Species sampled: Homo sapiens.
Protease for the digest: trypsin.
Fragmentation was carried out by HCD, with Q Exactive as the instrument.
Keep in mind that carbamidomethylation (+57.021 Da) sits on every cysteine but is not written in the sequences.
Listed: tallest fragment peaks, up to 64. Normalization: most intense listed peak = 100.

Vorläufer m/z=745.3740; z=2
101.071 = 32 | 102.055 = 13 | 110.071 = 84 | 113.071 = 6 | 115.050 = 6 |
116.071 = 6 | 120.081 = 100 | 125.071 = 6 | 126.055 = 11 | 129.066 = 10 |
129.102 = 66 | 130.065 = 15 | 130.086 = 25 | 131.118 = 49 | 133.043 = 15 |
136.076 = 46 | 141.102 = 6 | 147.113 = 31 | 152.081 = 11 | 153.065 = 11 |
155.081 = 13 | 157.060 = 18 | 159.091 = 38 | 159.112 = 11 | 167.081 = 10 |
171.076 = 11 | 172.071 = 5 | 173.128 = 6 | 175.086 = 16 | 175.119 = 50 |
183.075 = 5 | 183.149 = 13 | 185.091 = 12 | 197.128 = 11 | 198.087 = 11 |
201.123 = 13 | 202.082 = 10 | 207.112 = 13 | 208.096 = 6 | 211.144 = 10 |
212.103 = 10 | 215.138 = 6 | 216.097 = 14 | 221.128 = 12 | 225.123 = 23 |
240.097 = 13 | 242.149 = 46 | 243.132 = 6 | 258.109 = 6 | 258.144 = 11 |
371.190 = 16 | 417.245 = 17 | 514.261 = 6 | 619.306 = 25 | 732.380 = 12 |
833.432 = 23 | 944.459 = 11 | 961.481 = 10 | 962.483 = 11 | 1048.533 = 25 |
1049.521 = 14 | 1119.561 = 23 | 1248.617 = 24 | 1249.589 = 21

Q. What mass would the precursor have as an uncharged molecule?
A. 1488.733 Da, where the mass equals 2 times (m/z − 1.00728).

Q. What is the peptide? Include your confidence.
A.
* LQEASQTISDLER	fairly confident, 90%

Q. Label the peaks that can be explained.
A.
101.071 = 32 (immonium Q) | 102.055 = 13 (immonium E) | 110.071 = 84 (n/a) | 113.071 = 6 (n/a) | 115.050 = 6 (n/a) |
116.071 = 6 (n/a) | 120.081 = 100 (n/a) | 125.071 = 6 (n/a) | 126.055 = 11 (n/a) | 129.066 = 10 (n/a) |
129.102 = 66 (n/a) | 130.065 = 15 (n/a) | 130.086 = 25 (n/a) | 131.118 = 49 (n/a) | 133.043 = 15 (n/a) |
136.076 = 46 (n/a) | 141.102 = 6 (n/a) | 147.113 = 31 (n/a) | 152.081 = 11 (n/a) | 153.065 = 11 (n/a) |
155.081 = 13 (n/a) | 157.060 = 18 (n/a) | 159.091 = 38 (n/a) | 159.112 = 11 (n/a) | 167.081 = 10 (n/a) |
171.076 = 11 (n/a) | 172.071 = 5 (n/a) | 173.128 = 6 (n/a) | 175.086 = 16 (n/a) | 175.119 = 50 (y1) |
183.075 = 5 (n/a) | 183.149 = 13 (n/a) | 185.091 = 12 (n/a) | 197.128 = 11 (n/a) | 198.087 = 11 (n/a) |
201.123 = 13 (n/a) | 202.082 = 10 (n/a) | 207.112 = 13 (n/a) | 208.096 = 6 (n/a) | 211.144 = 10 (n/a) |
212.103 = 10 (n/a) | 215.138 = 6 (n/a) | 216.097 = 14 (n/a) | 221.128 = 12 (n/a) | 225.123 = 23 (b2-NH3) |
240.097 = 13 (n/a) | 242.149 = 46 (b2) | 243.132 = 6 (n/a) | 258.109 = 6 (n/a) | 258.144 = 11 (n/a) |
371.190 = 16 (b3) | 417.245 = 17 (y3) | 514.261 = 6 (y4-H2O) | 619.306 = 25 (y5) | 732.380 = 12 (y6) |
833.432 = 23 (y7) | 944.459 = 11 (y8-NH3) | 961.481 = 10 (y8) | 962.483 = 11 (y8 M+1) | 1048.533 = 25 (y9) |
1049.521 = 14 (n/a) | 1119.561 = 23 (y10) | 1248.617 = 24 (y11) | 1249.589 = 21 (n/a)

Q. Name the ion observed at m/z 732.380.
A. m/z 732.380 represents y6, namely the last 6 residues (ISDLER), charge 1+.

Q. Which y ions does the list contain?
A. y1, y3, y5, y6, y7, y8, y9, y10 and y11.

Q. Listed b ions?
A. b2 and b3.

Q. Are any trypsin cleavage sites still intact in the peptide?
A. No site was missed.